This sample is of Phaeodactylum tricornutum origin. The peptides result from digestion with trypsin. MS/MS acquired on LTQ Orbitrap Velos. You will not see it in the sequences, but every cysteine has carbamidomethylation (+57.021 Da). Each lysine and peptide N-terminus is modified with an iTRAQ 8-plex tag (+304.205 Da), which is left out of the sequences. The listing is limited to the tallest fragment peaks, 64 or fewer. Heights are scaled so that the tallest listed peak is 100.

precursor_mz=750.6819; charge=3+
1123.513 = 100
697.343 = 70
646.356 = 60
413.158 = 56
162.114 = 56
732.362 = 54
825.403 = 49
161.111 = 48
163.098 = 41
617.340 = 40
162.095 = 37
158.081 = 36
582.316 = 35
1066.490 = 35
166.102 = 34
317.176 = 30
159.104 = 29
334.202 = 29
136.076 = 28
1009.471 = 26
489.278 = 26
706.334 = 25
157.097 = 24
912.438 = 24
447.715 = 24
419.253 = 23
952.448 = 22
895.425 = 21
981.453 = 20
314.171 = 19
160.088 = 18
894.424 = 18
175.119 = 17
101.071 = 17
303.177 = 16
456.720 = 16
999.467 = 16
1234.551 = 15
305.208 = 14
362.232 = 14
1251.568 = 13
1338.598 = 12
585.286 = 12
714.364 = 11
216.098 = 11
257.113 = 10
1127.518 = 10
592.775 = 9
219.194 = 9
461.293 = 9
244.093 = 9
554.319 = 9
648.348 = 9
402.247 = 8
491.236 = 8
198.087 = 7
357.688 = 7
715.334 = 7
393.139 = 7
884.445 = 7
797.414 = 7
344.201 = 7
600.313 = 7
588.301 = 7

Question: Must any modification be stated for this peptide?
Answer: Modifications to report: none.

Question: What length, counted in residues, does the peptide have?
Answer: Residue count: 19.

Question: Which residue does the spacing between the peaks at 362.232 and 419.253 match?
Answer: That is a gap of 57.021, so it matches glycine (G) (residue mass 57.021).

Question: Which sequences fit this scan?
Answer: GGYDQSSQGGGGYDQSVQR (very strong, 99%)

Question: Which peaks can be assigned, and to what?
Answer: 175.119 = y1, 303.177 = y2, 402.247 = y3, 489.278 = y4, 617.340 = y5, 732.362 = y6, 895.425 = y7, 952.448 = y8, 1009.471 = y9, 1066.490 = y10, 1123.513 = y11, 1251.568 = y12, 1338.598 = y13, 362.232 = b1, 419.253 = b2, 582.316 = b3, 697.343 = b4, 825.403 = b5, 912.438 = b6, 999.467 = b7, 1127.518 = b8, 600.313 = y5-NH3, 715.334 = y6-NH3, 1234.551 = y12-NH3, 894.424 = b6-H2O, 981.453 = b7-H2O, 554.319 = a3, 884.445 = a6, 198.087 = int QS-H2O, 216.098 = int QS, 244.093 = int DQ, 393.139 = int GGYD, 101.071 = imm(Q), 136.076 = imm(Y)

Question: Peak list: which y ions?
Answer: y1, y2, y3, y4, y5, y6, y7, y8, y9, y10, y11, y12 and y13.